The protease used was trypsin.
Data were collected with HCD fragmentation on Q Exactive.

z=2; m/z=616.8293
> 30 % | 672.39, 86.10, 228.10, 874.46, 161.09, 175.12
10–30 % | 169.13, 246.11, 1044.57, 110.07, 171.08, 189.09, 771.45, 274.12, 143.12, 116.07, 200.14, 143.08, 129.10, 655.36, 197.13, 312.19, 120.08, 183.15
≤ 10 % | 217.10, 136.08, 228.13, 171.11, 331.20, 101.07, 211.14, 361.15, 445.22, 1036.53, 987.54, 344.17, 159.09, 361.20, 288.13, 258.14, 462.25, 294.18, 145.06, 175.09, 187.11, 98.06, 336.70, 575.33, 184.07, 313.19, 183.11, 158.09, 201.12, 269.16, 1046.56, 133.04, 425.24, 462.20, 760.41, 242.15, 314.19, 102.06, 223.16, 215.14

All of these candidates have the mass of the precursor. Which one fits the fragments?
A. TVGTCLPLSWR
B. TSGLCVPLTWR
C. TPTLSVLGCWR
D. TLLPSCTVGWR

Candidate B, TSGLCVPLTWR. b and y ions with a match: 7 for A, 13 for B, 2 for C and 3 for D.

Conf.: near certain, 99%
Fragment annotation: 672.39: y(5), 86.10: immonium L/I, 228.10: b(3)-H2O, 874.46: y(7), 161.09: a(2), 175.12: y(1), 169.13: internal VP-CO, 246.11: b(3), 1044.57: y(9), 171.08: b(2)-H2O, 189.09: b(2), 771.45: y(6), 274.12: internal GLC, 143.12: internal GL-CO, 655.36: y(5)-NH3, 197.13: internal VP, 312.19: internal PLT, 183.15: internal PL-CO, 217.10: internal LC, 171.11: internal GL, 211.14: internal PL, 361.15: internal SGLC, 445.22: y(3)-NH3, 987.54: y(8), 344.17: y(2)-NH3, 159.09: immonium W, 361.20: y(2), 288.13: internal TW, 258.14: internal SGL, 462.25: y(3), 294.18: internal PLT-H2O, 145.06: internal SG, 336.70: y(5)²⁺, 575.33: y(4), 158.09: y(1)-NH3, 462.20: b(5), 215.14: internal LT